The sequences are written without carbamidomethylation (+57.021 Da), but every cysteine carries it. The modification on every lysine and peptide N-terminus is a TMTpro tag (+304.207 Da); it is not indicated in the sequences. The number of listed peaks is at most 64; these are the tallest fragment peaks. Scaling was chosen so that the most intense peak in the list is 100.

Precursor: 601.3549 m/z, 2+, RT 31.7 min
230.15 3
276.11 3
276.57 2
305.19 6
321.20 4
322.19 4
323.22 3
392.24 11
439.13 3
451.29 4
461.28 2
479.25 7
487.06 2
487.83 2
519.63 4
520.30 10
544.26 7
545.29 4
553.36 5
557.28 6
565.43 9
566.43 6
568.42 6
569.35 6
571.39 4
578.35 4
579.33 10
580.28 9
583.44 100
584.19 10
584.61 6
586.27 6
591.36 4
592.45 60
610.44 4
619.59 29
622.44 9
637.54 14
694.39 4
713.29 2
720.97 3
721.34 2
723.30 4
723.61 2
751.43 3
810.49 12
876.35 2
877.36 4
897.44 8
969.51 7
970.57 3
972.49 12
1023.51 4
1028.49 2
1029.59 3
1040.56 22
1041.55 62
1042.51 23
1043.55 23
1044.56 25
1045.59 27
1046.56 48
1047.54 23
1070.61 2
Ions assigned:
y3 +GGK 565.43
y4 +G 622.44
y6 +ST 810.49
b1 +S 392.24
b2 +S 479.25
b5 +TGG 694.39
b6 +G 751.43
b2-H2O 461.28
parent-H2O^2+ 592.45
Putative peptide: SSTGGGK
Reliability: 99%
Molecular formula: C38[13C]14H90N10[15N]4O17
Theoretical neutral mass: 1200.6959 Da
Precursor error: -0.6 ppm
Backbone bonds with an ion: 6 of 6
Protein: Pyruvate dehydrogenase E1 component alpha subunit (KY5_4133, A0A291QBR9)
Protein's organism: Streptomyces formicae

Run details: Sample origin: Streptomyces formicae. The sample: material: whole-cell biomass; medium: SFM agar; time: 5 days growth. The proteins had been digested by trypsin. The fragmentation method was CID, and the measurements were made on Orbitrap Eclipse. Fragment masses are of low resolution, good to about 0.5 m/z.